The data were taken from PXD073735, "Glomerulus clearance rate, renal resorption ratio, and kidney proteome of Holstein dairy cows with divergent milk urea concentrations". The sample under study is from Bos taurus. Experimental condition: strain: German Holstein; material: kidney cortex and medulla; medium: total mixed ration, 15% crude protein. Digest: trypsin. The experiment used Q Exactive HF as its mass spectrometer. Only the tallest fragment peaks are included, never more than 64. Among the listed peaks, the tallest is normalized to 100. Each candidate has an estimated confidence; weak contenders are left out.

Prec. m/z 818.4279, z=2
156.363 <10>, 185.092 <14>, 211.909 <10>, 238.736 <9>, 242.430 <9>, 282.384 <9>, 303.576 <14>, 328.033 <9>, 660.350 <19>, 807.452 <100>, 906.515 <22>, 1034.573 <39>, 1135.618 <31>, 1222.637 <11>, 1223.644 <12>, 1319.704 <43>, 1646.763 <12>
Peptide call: TTNPSTGAVPFQFLR - fairly high
Elemental formula: C74H114N20O22
Calculated monoisotopic mass: 1634.8417 Da
Backbone bonds with an ion: 5 of 14
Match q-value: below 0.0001
Species: Bos taurus
Order taken from the database: T1-N3, P4-S5, G7-A8, P10-R15
Marked peaks:
807.452 y6
1319.704 y12
1034.573 y9
1135.618 y10
906.515 y7
660.350 y12++
185.092 b2-H2O